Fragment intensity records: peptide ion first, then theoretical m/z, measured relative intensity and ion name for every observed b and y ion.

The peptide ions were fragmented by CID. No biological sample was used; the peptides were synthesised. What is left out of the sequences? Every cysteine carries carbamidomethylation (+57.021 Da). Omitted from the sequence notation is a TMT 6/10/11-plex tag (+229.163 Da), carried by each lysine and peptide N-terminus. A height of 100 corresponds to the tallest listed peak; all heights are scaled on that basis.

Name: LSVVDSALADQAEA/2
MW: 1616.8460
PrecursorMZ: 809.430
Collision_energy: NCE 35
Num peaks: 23
290.135 6 y3
343.254 6 b1
418.193 6 y4
430.286 9 b2
529.355 42 b3
533.220 30 y5
604.257 33 y6
628.423 64 b4
717.341 33 y7
743.450 24 b5
788.378 30 y8
830.482 15 b6
875.411 9 y9
901.519 73 b7
990.437 15 y10
1014.603 88 b8
1085.640 100 b9
1089.506 18 y11
1188.574 6 y12
1200.667 24 b10
1275.606 9 y13
1328.726 18 b11
1399.763 15 b12

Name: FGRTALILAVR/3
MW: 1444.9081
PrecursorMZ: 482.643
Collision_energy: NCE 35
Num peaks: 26
175.119 24 y1
229.658 1 y4++
274.187 5 y2
286.200 1 y5++
295.684 26 b3++
345.224 17 y3
346.208 9 b4++
377.239 3 b1
381.727 5 b5++
434.260 8 b2
438.269 15 b6++
458.309 42 y4
494.811 17 b7++
535.346 5 y10++
551.353 44 b8++
571.393 32 y5
586.871 100 b9++
590.361 2 b3
636.406 66 b10++
684.477 15 y6
755.514 11 y7
856.561 13 y8
875.530 2 b6
988.614 2 b7
1101.698 1 b8
1172.735 4 b9

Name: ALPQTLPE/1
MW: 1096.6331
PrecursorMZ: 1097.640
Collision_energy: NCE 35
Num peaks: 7
414.291 13 b2
639.403 6 b4
684.356 8 y6
740.450 22 b5
797.440 2 y7
853.534 100 b6
950.587 2 b7

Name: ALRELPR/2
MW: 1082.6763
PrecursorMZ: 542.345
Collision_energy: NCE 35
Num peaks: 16
175.119 26 y1
272.172 42 y2
301.207 9 b1
350.221 21 b4++
385.256 100 y3
392.245 9 y6++
406.763 27 b5++
414.291 15 b2
455.290 36 b6++
514.298 61 y4
570.393 30 b3
670.399 41 y5
699.435 89 b4
783.484 5 y6
812.519 29 b5
909.572 24 b6

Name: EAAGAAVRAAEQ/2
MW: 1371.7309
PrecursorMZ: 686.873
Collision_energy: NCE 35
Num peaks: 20
359.213 41 b1
430.250 31 b2
478.280 20 b8++
501.287 25 b3
513.798 11 b9++
549.317 27 b10++
558.308 22 b4
574.294 7 y5
613.838 100 b11++
629.346 30 b5
700.383 44 b6
744.400 14 y7
799.451 26 b7
815.437 10 y8
872.458 37 y9
943.496 30 y10
955.552 1 b8
1014.533 48 y11
1097.626 2 b10
1226.669 4 b11

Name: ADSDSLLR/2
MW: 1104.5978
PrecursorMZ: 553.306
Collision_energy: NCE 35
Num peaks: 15
175.119 7 y1
288.203 1 y2
301.207 4 b1
302.177 1 y5++
401.287 3 y3
416.234 29 b2
488.319 100 y4
503.266 34 b3
603.346 1 y5
618.293 77 b4
690.378 25 y6
705.325 10 b5
805.405 5 y7
818.409 21 b6
931.493 18 b7

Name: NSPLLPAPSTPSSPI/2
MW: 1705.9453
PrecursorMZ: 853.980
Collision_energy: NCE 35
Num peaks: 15
316.187 2 y3
431.245 2 b2
500.271 23 y5
601.319 10 y6
641.382 13 b4
754.466 100 b5
785.404 54 y8
922.556 60 b7
953.494 92 y10
1066.578 12 y11
1106.641 13 b9
1207.688 36 b10
1276.715 2 y13
1391.773 2 b12
1478.805 22 b13

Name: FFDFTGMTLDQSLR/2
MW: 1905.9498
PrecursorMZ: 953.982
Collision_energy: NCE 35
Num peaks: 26
288.203 3 y2
375.235 2 y3
377.239 14 b1
503.294 58 y4
524.307 13 b2
618.321 6 y5
639.334 100 b3
731.405 4 y6
765.867 3 y13++
786.402 16 b4
832.452 10 y7
887.450 17 b5
944.472 17 b6
963.493 4 y8
1020.514 18 y9
1075.512 16 b7
1121.562 18 y10
1176.560 11 b8
1268.630 97 y11
1289.644 8 b9
1383.657 14 y12
1404.671 53 b10
1530.726 13 y13
1532.729 3 b11
1619.761 2 b12
1732.845 4 b13

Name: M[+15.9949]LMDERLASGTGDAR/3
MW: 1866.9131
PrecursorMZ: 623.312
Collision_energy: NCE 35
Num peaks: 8
246.156 26 y2
502.268 4 y10++
566.789 85 y11++
567.796 10 b7++
603.315 8 b8++
736.357 29 b4
811.889 100 b13++
847.427 4 y9